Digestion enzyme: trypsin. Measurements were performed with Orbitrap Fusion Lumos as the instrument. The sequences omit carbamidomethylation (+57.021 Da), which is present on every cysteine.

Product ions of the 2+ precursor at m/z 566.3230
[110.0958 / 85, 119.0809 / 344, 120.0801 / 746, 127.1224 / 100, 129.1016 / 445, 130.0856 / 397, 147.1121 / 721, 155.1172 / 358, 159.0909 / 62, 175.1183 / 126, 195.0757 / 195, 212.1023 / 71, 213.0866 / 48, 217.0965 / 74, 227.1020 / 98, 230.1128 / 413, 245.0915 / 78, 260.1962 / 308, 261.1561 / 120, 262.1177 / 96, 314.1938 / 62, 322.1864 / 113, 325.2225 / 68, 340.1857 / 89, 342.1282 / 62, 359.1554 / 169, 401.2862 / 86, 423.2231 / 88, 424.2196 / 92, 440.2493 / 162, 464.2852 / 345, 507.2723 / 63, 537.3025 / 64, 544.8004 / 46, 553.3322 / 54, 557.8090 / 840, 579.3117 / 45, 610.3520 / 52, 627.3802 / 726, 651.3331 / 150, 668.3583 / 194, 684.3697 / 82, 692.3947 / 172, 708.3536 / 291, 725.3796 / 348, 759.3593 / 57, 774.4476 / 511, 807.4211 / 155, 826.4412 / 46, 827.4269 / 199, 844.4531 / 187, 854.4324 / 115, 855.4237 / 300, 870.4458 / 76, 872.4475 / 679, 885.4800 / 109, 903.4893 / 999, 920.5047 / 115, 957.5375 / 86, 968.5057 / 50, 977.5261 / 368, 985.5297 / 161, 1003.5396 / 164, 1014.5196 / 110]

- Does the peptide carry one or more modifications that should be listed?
  The answer is yes: an acetaldehyde adduct on the N-terminus.

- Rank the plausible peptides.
  (+26)-KGLDLDGFIK (prob. 90%)

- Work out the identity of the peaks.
  imm F 120.08
a1 127.12
y1-H2O 129.10
y1-NH3 130.09
y1 147.11
b1 155.12
y2 260.20
internal-FI 261.16
b3 325.22
b4-NH3 423.22
b4 440.25
y4 464.29
b5 553.33
p-NH3²⁺ 557.81
y5 579.31
b6-NH3 651.33
b6 668.36
y6 692.39
b7-NH3 708.35
b7 725.38
y7 807.42
a8 844.45
b8-H2O 854.43
b8-NH3 855.42
b8 872.45
y8 920.50
a9 957.54
b9-NH3 968.51
y9 977.53
b9 985.53

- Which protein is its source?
  AsmA family protein (Fjoh_1548, A5FJN3), residues 528 to 537.

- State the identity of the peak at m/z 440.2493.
  The peak at m/z 440.2493 belongs to b4, i.e. the first 4 residues (KGLD), charge 1+.